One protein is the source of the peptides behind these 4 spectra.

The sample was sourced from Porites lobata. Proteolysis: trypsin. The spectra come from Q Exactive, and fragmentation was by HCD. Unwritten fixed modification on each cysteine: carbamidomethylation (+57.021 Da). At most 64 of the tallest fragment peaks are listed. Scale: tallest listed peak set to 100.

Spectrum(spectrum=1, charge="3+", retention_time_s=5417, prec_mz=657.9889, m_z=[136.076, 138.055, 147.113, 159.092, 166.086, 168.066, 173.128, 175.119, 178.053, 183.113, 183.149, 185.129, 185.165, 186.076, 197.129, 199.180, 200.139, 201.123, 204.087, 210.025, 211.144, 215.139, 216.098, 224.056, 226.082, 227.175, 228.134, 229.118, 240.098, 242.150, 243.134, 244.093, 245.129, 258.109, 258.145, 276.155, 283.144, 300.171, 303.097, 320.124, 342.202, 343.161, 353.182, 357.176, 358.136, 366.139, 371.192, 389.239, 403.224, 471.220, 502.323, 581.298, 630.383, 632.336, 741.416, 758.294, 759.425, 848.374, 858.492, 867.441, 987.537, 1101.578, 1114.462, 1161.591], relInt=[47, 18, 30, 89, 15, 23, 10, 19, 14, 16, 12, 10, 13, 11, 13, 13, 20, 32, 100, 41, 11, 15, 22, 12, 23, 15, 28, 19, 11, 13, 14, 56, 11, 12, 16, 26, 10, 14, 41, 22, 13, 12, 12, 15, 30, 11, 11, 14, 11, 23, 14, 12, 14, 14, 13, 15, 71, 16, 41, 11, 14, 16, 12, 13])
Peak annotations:
147.113,y1
216.098,a2
226.082,b2-18
244.093,b2
258.145,y2-18
276.155,y2
343.161,int DLN
353.182,int EQL-18
357.176,int ENL
358.136,b3
371.192,int EQL
389.239,y3
471.220,b4
502.323,y4
630.383,y5
741.416,y6-18
758.294,b7
759.425,y6
858.492,y7
987.537,y8
1101.578,y9
1114.462,b10
Candidate: NENLGDDLNEVEQLLEK
Match confidence: 99%
Lower-ranked matches: none in contention

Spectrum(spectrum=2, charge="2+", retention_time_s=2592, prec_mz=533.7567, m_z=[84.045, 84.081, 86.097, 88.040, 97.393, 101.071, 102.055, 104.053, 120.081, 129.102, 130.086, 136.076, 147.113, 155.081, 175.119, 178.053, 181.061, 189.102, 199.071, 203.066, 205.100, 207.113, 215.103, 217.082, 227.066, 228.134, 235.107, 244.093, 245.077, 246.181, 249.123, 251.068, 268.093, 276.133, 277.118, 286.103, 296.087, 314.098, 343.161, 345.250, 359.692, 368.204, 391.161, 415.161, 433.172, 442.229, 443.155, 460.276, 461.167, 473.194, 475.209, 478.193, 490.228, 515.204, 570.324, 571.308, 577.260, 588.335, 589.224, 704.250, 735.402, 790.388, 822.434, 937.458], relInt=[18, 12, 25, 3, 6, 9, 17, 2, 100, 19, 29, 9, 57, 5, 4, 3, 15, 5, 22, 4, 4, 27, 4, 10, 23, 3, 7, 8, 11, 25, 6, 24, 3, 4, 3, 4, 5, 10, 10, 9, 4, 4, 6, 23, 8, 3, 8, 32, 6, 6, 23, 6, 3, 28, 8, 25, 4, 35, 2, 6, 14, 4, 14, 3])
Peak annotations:
84.045,imm(E-18)
84.081,imm(K-17)
88.040,imm(D)
101.071,imm(Q)
102.055,a1
120.081,imm(F)
129.102,y1-18
130.086,y1-17
147.113,y1
203.066,int DS
207.113,int SF-28
215.103,int DV
217.082,a2
227.066,b2-18
235.107,int SF
244.093,int QD
245.077,b2
246.181,y2
276.133,int FQ
314.098,b3-18
343.161,int QDV
345.250,y3
359.692,y6-17(2+)
368.204,y6(2+)
391.161,int FQD
442.229,int QDVV
460.276,y4
461.167,b4-18
478.193,int DSFQ
490.228,int FQDV
570.324,y5-18
571.308,y5-17
588.335,y5
589.224,b5-18
704.250,b6-18
735.402,y6
822.434,y7
937.458,y8
Candidate: EDSFQDVVK
Match confidence: 99%
Lower-ranked matches: none in contention

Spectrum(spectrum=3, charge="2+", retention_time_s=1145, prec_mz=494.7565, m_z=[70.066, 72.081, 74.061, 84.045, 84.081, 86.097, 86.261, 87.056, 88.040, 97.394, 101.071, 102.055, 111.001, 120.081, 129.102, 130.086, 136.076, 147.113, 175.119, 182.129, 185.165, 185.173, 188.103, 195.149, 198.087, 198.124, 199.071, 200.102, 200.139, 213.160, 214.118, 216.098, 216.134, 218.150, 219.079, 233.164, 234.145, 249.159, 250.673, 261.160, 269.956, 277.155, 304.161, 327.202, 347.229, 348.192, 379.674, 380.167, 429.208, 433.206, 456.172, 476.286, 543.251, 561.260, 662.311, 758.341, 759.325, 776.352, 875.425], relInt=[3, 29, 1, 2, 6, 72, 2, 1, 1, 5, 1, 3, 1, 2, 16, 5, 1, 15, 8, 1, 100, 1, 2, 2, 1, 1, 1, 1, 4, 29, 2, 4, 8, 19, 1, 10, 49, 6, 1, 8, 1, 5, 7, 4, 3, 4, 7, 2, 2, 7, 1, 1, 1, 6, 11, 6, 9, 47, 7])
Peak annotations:
72.081,imm(V)
74.061,imm(T)
84.045,imm(E-18)
86.097,imm(L/I)
87.056,imm(N)
101.071,imm(Q)
102.055,imm(E)
175.119,y1
185.165,a2
188.103,int NT-28
195.149,b2-18
198.087,int NT-18
213.160,b2
214.118,int VN
216.098,int NT
304.161,y2
327.202,b3
379.674,y6-18(2+)
380.167,y6-17(2+)
429.208,y7-18(2+)
433.206,y3
543.251,y4-18
561.260,y4
662.311,y5
758.341,y6-18
759.325,y6-17
776.352,y6
875.425,y7
Candidate: LVNTQEER
Match confidence: 99%
Lower-ranked matches: none in contention

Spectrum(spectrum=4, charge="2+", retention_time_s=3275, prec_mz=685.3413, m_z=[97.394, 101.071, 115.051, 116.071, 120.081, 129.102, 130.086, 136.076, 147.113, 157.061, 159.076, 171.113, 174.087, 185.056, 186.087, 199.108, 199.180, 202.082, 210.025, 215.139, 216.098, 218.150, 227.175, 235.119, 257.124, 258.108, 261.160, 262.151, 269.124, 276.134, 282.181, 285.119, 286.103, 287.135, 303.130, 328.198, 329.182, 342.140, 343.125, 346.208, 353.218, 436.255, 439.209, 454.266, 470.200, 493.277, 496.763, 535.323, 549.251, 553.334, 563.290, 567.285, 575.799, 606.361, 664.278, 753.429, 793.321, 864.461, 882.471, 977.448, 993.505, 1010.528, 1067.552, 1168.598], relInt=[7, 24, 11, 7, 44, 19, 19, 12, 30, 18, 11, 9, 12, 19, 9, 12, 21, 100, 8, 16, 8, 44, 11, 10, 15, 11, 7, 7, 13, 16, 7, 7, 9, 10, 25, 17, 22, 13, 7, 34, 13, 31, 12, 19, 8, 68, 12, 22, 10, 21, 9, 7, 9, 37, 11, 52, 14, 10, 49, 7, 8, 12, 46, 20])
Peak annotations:
101.071,imm(Q)
120.081,imm(F)
129.102,y1-18
130.086,y1-17
147.113,y1
159.076,int TG
174.087,a2
185.056,b2-17
186.087,int GQ
202.082,b2
216.098,int NT
218.150,y2
258.108,int QE
261.160,int FL
269.124,int TGQ-18
276.134,int FQ
285.119,b3-18
286.103,b3-17
287.135,int TGQ
303.130,b3
328.198,y3-18
329.182,y3-17
342.140,b4-18
343.125,b4-17
346.208,y3
470.200,b5-18
493.277,y4
496.763,y8-18(2+)
575.799,y10-18(2+)
606.361,y5
753.429,y6
864.461,y7-18
882.471,y7
993.505,y8-17
1010.528,y8
1067.552,y9
1168.598,y10
Candidate: SNTGQEFLFQAK
Match confidence: 99%
Lower-ranked matches: none in contention

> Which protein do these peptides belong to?
PH domain-containing protein (PLOB_00033706, A0ABN8P3D7).

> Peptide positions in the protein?
EDSFQDVVK (41-49), NENLGDDLNEVEQLLEK (119-135), LVNTQEER (142-149), SNTGQEFLFQAK (331-342).

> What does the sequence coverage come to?
Coverage by residue: 46 of 385 (12%).